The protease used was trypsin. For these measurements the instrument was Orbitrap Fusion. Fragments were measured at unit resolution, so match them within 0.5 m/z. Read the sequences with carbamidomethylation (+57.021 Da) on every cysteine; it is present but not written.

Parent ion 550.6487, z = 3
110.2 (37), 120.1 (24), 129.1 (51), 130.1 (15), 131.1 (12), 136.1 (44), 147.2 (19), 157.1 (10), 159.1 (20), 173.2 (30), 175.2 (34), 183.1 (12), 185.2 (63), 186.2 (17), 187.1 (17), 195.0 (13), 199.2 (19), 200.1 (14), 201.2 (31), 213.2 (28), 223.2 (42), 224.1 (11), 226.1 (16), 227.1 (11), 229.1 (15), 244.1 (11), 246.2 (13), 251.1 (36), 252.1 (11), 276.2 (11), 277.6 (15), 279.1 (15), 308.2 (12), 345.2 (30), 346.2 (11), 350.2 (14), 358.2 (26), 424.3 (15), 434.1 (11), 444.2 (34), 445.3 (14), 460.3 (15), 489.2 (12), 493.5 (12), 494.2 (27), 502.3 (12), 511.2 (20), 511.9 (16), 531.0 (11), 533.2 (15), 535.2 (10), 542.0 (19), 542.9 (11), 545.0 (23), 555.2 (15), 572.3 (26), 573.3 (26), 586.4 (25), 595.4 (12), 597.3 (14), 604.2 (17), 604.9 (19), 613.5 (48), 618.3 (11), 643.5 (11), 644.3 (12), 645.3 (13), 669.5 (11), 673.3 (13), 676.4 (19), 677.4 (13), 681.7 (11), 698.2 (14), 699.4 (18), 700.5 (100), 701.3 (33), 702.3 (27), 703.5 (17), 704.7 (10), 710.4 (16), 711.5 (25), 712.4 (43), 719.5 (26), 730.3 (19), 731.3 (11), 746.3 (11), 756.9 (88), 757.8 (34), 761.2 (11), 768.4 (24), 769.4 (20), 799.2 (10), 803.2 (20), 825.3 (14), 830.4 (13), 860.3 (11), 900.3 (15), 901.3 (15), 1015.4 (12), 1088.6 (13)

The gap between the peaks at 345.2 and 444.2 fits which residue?
A gap of 99.0 fits valine (V), residue mass 99.1.

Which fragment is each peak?
immonium H at 110.2, y3^2 at 173.2, y1 at 175.2, a2 at 185.2, b2 at 213.2, y2-NH3 at 229.1, y2 at 246.2, y3 at 345.2, y4 at 444.2, y4+i at 445.3, b10^2 at 489.2, y5 at 572.3, y12^2 at 613.5, y6 at 673.3, y7-H2O at 712.4, y14^2 at 719.5, y11 at 1088.6

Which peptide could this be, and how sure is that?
{"VIVIHGTAEGTQVVAR": "99%"}

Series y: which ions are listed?
y1, y2, y3, y4, y5, y6, y11, y12 and y14.